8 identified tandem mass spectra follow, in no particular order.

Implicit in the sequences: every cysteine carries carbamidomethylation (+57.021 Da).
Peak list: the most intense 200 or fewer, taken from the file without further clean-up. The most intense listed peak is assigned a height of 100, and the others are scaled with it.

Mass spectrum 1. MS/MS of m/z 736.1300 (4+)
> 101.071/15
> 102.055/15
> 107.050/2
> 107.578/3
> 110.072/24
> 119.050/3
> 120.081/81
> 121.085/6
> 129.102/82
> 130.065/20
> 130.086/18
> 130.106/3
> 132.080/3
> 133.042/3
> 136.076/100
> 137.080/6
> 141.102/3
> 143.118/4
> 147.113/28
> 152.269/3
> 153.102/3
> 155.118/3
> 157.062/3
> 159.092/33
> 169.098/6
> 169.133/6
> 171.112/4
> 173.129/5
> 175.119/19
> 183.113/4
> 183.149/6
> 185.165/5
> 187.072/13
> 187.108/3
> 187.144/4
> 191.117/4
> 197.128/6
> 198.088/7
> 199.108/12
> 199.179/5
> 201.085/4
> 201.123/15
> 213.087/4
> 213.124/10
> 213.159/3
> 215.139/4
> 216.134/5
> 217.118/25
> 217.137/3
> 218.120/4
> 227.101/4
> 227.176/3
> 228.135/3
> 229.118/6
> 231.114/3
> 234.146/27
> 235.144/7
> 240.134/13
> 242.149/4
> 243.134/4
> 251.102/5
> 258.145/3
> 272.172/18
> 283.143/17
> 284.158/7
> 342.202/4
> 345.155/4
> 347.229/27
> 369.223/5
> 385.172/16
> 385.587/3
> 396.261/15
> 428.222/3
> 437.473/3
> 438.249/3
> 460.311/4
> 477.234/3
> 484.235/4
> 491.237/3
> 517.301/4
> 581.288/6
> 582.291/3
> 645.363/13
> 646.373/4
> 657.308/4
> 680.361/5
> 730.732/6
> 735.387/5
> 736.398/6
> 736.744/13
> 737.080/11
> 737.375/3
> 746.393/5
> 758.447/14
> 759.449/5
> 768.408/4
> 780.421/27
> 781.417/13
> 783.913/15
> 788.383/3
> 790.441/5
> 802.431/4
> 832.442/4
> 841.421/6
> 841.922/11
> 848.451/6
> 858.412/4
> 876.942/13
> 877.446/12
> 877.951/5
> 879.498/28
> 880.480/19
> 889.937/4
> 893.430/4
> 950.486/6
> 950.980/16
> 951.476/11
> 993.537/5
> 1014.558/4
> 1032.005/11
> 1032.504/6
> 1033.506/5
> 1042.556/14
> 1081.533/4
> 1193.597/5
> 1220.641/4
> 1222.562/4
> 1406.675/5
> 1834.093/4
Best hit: KAPVPTGEVYFADSFDRGTLSGWILSK
Match confidence: 90%
Alternative assignments: none in contention
Modified residues: none
Precursor error: -3.8 ppm
Residues the ladder does not order: K1-V4, P5-E8, S14-L20, S21-W23
Labelled peaks:
102.055: imm. E
120.081: imm. F
121.085: imm. F isotope
129.102: y1-H2O
130.086: y1-NH3
130.106: y1-H2O isotope
136.076: imm. Y
137.080: imm. Y isotope
141.102: internal-AP-CO
147.113: y1
159.092: imm. W
169.098: internal-AP
169.133: internal-PV-CO
171.112: internal-PT-CO
173.129: internal-LS-CO
183.113: b2-NH3
187.072: internal-GE
187.144: internal-TL-CO
197.128: internal-PV
199.108: internal-PT
199.179: internal-IL-CO
201.123: internal-LS
215.139: internal-TL
216.134: y2-H2O
217.118: y2-NH3
218.120: y2-NH3 isotope
227.176: internal-IL
229.118: internal-EV
234.146: y2
240.134: internal-LSG-H2O
258.145: internal-LSG
347.229: y3
385.172: internal-PTGE
396.261: b4
460.311: y4
484.235: internal-PTGEV
581.288: internal-PVPTGE
582.291: internal-PVPTGE isotope
780.421: b8
783.913: y14++
790.441: y7
832.442: y15-H2O++
841.421: y15++
841.922: y15++ isotope
876.942: y16++
877.446: y16++ isotope
877.951: y16++ 2nd isotope
879.498: b9
950.486: y17++
1014.558: a10
1032.005: y18++
1032.504: y18++ isotope
1042.556: b10
1081.533: y19++

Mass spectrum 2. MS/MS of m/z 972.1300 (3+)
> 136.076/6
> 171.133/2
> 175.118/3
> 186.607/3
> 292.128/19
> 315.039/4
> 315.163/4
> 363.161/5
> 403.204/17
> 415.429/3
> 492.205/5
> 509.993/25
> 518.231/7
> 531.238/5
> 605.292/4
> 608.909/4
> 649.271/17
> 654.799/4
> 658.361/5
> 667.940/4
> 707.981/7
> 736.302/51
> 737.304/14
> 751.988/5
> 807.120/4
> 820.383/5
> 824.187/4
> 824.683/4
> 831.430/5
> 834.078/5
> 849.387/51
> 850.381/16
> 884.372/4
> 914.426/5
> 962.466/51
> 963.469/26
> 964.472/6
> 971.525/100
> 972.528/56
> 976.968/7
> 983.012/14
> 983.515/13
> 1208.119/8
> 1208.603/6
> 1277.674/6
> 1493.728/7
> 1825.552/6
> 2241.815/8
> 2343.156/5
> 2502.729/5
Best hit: YQAELSQMQTQISETNVILSMDNNR as its M+1 isotope
Match confidence: 90%
Alternative assignments: none in contention
Modified residues: none
Residues the ladder does not order: Y1-Q2, S6-Q7, M8-V17
Labelled peaks:
136.076: imm. Y
175.118: y1
292.128: b2
315.163: internal-TNV
363.161: b3
403.204: y3
492.205: b4
518.231: y4
605.292: b5
649.271: y5
736.302: y6
737.304: y6 isotope
820.383: b7
849.387: y7
962.466: y8
963.469: y8 isotope
964.472: y8 2nd isotope

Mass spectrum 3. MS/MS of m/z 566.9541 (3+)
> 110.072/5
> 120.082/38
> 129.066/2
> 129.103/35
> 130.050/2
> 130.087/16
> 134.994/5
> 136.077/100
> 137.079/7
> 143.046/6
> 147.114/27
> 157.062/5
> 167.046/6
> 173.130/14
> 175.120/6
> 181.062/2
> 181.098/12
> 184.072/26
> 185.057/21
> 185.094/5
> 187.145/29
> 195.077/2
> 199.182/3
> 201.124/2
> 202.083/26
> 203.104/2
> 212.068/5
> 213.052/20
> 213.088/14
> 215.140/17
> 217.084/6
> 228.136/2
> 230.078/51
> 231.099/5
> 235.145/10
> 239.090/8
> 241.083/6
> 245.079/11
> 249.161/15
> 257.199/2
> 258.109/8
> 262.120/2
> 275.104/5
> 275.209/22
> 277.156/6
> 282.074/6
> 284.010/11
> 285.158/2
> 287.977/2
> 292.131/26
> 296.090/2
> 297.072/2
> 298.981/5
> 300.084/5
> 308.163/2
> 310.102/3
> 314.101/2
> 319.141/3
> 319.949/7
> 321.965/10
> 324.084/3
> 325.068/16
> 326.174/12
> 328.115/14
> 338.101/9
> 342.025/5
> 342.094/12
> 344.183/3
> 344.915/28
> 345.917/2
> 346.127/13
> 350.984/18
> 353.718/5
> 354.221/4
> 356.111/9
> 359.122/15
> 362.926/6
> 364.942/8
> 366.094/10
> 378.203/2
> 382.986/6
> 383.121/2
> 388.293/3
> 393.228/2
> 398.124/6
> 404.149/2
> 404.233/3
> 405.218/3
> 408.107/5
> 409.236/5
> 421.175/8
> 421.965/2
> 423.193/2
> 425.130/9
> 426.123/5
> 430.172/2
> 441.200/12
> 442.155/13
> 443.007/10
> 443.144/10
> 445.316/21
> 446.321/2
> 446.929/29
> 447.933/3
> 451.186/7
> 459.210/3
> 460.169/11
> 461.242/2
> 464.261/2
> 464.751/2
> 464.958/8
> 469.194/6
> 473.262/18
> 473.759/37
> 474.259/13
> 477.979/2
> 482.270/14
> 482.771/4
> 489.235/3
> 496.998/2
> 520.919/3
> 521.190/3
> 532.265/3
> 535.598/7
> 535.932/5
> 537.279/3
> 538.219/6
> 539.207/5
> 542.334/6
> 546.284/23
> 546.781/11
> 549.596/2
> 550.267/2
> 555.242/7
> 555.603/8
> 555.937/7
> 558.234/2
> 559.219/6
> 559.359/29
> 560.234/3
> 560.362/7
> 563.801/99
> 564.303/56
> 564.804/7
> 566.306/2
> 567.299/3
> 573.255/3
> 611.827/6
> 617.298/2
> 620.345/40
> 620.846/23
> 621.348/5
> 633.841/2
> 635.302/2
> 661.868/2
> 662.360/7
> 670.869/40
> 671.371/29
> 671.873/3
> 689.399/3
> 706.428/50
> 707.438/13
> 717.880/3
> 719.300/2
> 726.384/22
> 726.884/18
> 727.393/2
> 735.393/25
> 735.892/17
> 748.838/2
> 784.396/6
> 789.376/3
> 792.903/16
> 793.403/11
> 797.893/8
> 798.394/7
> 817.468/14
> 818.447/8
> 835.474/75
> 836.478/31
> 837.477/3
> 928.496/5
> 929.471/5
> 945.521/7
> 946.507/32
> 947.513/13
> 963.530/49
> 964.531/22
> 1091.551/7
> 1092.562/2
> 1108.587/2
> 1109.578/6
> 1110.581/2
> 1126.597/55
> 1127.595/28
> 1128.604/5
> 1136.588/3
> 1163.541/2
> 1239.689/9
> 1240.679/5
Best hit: NDETLYQEFNGLKK
Match confidence: 99%
Alternative assignments: none in contention
Modified residues: none
Precursor error: +8.5 ppm
Residues the ladder does not order: none
Labelled peaks:
120.082: imm. F
129.103: y1-H2O
130.087: y1-NH3
136.077: imm. Y
137.079: imm. Y isotope
147.114: y1
187.145: internal-TL-CO
202.083: a2
203.104: internal-ET-CO
212.068: b2-H2O
213.052: b2-NH3
213.088: internal-ET-H2O
215.140: internal-TL
217.084: internal-DE-CO
230.078: b2
231.099: internal-ET
245.079: internal-DE
249.161: internal-LY-CO
257.199: y2-H2O
258.109: internal-QE
262.120: internal-FN
275.209: y2
277.156: internal-LY
285.158: internal-NGL
292.131: internal-YQ
319.141: internal-FNG
326.174: internal-ETL-H2O
328.115: internal-DET-H2O
342.094: b3-NH3
344.183: internal-ETL
346.127: internal-DET
353.718: y6++
354.221: y6++ isotope
359.122: b3
378.203: internal-TLY
388.293: y3
405.218: internal-LYQ
409.236: y7-H2O++
421.175: internal-YQE
442.155: b4-H2O
443.144: b4-NH3
445.316: y4
446.321: y4 isotope
459.210: internal-DETL
460.169: b4
473.262: y8-H2O++
473.759: y8-NH3++
474.259: y8-NH3++ isotope
482.270: y8++
482.771: y8++ isotope
542.334: y5-NH3
555.242: b5-H2O
559.359: y5
560.362: y5 isotope
563.801: y9++
564.303: y9++ isotope
564.804: y9++ 2nd isotope
573.255: b5
611.827: y10-NH3++
620.345: y10++
620.846: y10++ isotope
621.348: y10++ 2nd isotope
661.868: y11-H2O++
662.360: y11-NH3++
670.869: y11++
671.371: y11++ isotope
671.873: y11++ 2nd isotope
689.399: y6-NH3
706.428: y6
707.438: y6 isotope
719.300: b6-NH3
726.384: y12-H2O++
726.884: y12-H2O++ isotope
735.393: y12++
735.892: y12++ isotope
784.396: y13-NH3++
792.903: y13++
793.403: y13++ isotope
817.468: y7-H2O
818.447: y7-NH3
835.474: y7
836.478: y7 isotope
837.477: y7 2nd isotope
945.521: y8-H2O
946.507: y8-NH3
947.513: y8-NH3 isotope
963.530: y8
964.531: y8 isotope
1108.587: y9-H2O
1109.578: y9-NH3
1110.581: y9-NH3 isotope
1126.597: y9
1127.595: y9 isotope
1128.604: y9 2nd isotope
1239.689: y10

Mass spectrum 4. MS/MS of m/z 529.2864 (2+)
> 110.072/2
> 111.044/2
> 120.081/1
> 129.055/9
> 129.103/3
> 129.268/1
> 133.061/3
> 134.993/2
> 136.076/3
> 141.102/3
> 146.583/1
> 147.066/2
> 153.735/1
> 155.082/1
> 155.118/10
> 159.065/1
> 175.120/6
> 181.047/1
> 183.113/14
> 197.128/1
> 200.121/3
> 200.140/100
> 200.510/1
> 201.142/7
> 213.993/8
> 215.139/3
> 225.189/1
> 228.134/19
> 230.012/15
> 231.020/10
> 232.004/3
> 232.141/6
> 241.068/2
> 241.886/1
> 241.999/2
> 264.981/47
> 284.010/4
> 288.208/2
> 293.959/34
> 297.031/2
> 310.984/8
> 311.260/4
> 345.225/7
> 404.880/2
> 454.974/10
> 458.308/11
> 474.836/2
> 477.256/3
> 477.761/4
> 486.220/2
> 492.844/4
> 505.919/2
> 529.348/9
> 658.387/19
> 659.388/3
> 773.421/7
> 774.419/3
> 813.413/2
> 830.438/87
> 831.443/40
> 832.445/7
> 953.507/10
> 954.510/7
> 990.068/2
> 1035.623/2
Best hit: NIGDEALIGR
Match confidence: 99%
Alternative assignments: none in contention
Modified residues: none
Precursor error: +1.8 ppm
Residues the ladder does not order: N1-I2, E5-A6
Labelled peaks:
175.120: y1
200.140: a2
201.142: a2 isotope
228.134: b2
232.141: y2
345.225: y3
458.308: y4
658.387: y6
659.388: y6 isotope
773.421: y7
774.419: y7 isotope
813.413: y8-NH3
830.438: y8
831.443: y8 isotope
832.445: y8 2nd isotope

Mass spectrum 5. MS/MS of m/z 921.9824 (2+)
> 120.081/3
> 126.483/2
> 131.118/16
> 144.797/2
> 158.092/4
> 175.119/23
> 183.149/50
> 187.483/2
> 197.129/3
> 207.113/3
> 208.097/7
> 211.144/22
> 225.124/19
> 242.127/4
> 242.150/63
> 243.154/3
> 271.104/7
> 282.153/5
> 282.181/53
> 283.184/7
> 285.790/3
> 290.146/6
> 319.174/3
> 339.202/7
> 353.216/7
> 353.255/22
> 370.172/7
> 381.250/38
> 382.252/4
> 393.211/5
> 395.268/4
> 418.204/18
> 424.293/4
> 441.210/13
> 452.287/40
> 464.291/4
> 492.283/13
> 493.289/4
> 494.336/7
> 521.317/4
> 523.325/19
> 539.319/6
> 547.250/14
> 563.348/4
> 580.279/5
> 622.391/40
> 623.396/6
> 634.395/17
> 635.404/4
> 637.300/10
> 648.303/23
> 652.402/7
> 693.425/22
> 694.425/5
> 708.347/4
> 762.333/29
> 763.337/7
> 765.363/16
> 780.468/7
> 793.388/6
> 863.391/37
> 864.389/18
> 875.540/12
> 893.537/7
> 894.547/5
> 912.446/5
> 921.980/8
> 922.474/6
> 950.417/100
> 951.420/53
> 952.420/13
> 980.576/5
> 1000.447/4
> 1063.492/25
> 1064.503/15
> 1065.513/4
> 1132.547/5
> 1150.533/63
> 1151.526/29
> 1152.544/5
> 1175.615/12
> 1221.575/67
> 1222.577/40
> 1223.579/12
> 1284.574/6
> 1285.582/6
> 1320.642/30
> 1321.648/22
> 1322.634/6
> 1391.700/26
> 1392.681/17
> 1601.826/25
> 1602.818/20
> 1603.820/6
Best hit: LQPIAVASLSTNTEQDR
Match confidence: 99%
Alternative assignments: none in contention
Modified residues: none
Precursor error: +1.1 ppm
Residues the ladder does not order: L1-Q2
Labelled peaks:
158.092: y1-NH3
175.119: y1
183.149: internal-PI-CO
211.144: internal-PI
225.124: b2-NH3
242.150: b2
243.154: b2 isotope
282.181: internal-PIA
283.184: internal-PIA isotope
290.146: y2
339.202: b3
381.250: internal-PIAV
382.252: internal-PIAV isotope
418.204: y3
424.293: a4
452.287: b4
523.325: b5
539.319: internal-PIAVAS
547.250: y4
622.391: b6
623.396: b6 isotope
648.303: y5
693.425: b7
694.425: b7 isotope
762.333: y6
763.337: y6 isotope
780.468: b8
863.391: y7
864.389: y7 isotope
875.540: b9-H2O
893.537: b9
894.547: b9 isotope
921.980: prec++
922.474: prec++ isotope
950.417: y8
951.420: y8 isotope
952.420: y8 2nd isotope
980.576: b10
1063.492: y9
1064.503: y9 isotope
1065.513: y9 2nd isotope
1150.533: y10
1221.575: y11
1222.577: y11 isotope
1223.579: y11 2nd isotope
1320.642: y12
1321.648: y12 isotope
1391.700: y13
1601.826: y15
1602.818: y15 isotope
1603.820: y15 2nd isotope

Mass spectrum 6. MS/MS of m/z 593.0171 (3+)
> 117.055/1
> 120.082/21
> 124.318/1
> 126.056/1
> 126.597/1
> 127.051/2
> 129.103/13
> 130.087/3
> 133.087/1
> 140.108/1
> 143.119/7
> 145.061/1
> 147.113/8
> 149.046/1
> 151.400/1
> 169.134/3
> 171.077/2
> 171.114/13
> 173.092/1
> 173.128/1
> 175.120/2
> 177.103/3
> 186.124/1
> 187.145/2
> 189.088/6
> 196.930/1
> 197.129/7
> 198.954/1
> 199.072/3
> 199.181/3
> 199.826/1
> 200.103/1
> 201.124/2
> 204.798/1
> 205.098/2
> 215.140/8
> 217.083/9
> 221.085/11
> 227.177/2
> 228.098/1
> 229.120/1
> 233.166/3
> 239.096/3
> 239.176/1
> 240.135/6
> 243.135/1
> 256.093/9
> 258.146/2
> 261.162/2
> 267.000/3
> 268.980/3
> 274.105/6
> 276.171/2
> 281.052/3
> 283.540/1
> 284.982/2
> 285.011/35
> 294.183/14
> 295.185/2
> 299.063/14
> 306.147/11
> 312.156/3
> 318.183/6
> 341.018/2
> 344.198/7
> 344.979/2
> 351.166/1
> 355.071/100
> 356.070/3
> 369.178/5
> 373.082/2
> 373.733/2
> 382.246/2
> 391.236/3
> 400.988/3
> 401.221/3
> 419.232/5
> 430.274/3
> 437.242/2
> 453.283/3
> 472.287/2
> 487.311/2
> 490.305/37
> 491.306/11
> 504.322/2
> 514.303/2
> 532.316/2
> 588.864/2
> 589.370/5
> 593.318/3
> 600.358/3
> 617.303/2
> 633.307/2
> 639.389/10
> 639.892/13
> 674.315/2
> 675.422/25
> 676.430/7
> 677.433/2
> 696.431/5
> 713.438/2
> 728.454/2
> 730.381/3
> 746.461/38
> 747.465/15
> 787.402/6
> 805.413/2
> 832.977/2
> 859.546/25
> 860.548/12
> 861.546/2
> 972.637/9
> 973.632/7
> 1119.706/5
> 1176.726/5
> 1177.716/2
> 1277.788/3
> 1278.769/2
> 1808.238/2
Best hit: LGSEITGFLLAGKPVFK
Match confidence: 99%
Alternative assignments: none in contention
Modified residues: none
Precursor error: +6.1 ppm
Residues the ladder does not order: L1-G2, E4-I5, G12-K13
Labelled peaks:
120.082: imm. F
129.103: y1-H2O
130.087: y1-NH3
143.119: a2
147.113: y1
171.114: b2
197.129: y3++
240.135: b3-H2O
256.093: internal-GSE-H2O
258.146: b3
274.105: internal-GSE
276.171: y2-H2O
294.183: y2
295.185: y2 isotope
306.147: internal-TGF
318.183: internal-GFL
344.198: internal-PVF
369.178: b4-H2O
373.733: y7++
382.246: internal-GKPV
419.232: internal-ITGF
430.274: y8++
490.305: y4
491.306: y4 isotope
588.864: y11++
639.389: y12++
639.892: y12++ isotope
675.422: y6
676.430: y6 isotope
677.433: y6 2nd isotope
746.461: y7
747.465: y7 isotope
787.402: b8-H2O
805.413: b8
859.546: y8
860.548: y8 isotope
861.546: y8 2nd isotope
972.637: y9
1119.706: y10
1176.726: y11

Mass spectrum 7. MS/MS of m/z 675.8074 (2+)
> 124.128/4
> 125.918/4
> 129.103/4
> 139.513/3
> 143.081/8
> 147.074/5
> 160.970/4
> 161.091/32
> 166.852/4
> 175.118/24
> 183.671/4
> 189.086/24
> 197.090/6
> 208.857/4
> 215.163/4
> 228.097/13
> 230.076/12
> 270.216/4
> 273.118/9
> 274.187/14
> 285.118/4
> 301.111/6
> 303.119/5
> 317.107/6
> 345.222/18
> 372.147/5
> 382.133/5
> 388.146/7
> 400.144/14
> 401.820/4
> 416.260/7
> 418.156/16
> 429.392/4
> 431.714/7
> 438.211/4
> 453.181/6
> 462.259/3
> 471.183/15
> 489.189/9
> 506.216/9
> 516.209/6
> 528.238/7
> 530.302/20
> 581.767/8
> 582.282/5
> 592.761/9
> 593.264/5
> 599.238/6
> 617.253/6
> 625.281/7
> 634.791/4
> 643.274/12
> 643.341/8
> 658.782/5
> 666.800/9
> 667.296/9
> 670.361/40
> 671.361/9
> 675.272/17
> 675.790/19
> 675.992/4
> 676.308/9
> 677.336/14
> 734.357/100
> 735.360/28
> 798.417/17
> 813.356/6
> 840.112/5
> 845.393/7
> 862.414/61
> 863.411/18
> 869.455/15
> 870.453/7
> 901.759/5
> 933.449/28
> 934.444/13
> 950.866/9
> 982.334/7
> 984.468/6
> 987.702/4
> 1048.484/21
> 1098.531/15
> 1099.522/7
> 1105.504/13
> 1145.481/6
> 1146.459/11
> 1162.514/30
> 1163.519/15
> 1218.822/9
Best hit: TSGGDAQGM(ox)NAAVR
Match confidence: 99%
Alternative assignments: none in contention
Modified residues: oxidation on M9
Precursor error: +0.6 ppm
Residues the ladder does not order: G8-M9
Labelled peaks:
143.081: internal-AA
161.091: a2
175.118: y1
189.086: b2
228.097: b3-H2O
230.076: internal-GGD
274.187: y2
285.118: b4-H2O
301.111: internal-GGDA
317.107: internal-SGGD
345.222: y3
372.147: internal-GDAQ
400.144: b5-H2O
416.260: y4
418.156: b5
431.714: y8++
471.183: b6-H2O
489.189: b6
530.302: y5
581.767: y12++
599.238: b7-H2O
617.253: b7
625.281: y13++
666.800: prec-H2O++
667.296: prec-NH3++
670.361: y7-CH4SO
671.361: y7-CH4SO isotope
734.357: y7
735.360: y7 isotope
798.417: y8-CH4SO
845.393: y8-NH3
862.414: y8
863.411: y8 isotope
869.455: y9-CH4SO
870.453: y9-CH4SO isotope
933.449: y9
934.444: y9 isotope
1048.484: y10
1098.531: y12-CH4SO
1105.504: y11
1145.481: y12-NH3
1162.514: y12
1163.519: y12 isotope

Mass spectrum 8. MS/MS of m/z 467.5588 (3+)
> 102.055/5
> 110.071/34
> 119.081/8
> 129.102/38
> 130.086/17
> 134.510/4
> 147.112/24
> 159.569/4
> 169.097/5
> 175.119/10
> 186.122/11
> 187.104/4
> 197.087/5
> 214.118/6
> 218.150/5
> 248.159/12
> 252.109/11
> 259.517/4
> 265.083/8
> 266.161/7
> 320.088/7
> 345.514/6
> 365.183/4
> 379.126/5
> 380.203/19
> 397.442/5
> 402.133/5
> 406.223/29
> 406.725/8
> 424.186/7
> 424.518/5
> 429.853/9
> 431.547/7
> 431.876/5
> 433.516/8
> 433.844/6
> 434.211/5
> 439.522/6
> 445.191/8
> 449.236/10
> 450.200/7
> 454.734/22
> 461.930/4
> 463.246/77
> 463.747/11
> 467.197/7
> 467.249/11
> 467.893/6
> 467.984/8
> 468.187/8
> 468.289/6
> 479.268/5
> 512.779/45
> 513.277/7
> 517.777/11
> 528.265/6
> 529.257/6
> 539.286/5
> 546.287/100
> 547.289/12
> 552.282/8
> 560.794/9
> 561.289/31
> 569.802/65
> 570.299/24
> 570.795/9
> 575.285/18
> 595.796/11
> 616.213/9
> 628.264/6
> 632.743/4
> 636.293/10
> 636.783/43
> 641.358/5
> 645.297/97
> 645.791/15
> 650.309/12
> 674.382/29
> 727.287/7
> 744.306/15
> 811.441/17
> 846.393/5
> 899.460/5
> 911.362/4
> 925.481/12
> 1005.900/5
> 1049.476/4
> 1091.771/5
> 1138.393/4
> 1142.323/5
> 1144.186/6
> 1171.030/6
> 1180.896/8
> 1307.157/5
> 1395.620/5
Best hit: TCN(deam)VNHKPSNTK
Match confidence: 98%
Alternative assignments: none in contention
Modified residues: deamidation on N3
Precursor error: +2.3 ppm
Residues the ladder does not order: C2-N3, S9-N10
Labelled peaks:
110.071: imm. H
129.102: y1-H2O
130.086: y1-NH3
147.112: y1
186.122: internal-VN-CO
214.118: internal-VN
248.159: y2
252.109: internal-NH
266.161: internal-HK
380.203: internal-NHK
406.223: y7++
406.725: y7++ isotope
449.236: y4
454.734: y8-NH3++
463.246: y8++
463.747: y8++ isotope
479.268: internal-VNHK
512.779: y9++
513.277: y9++ isotope
529.257: y5-NH3
546.287: y5
547.289: y5 isotope
561.289: y10-H2O++
650.309: y11++
674.382: y6
727.287: b6
811.441: y7
925.481: y8

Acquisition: Taxon: Homo sapiens. The experiment used HCD for fragmentation.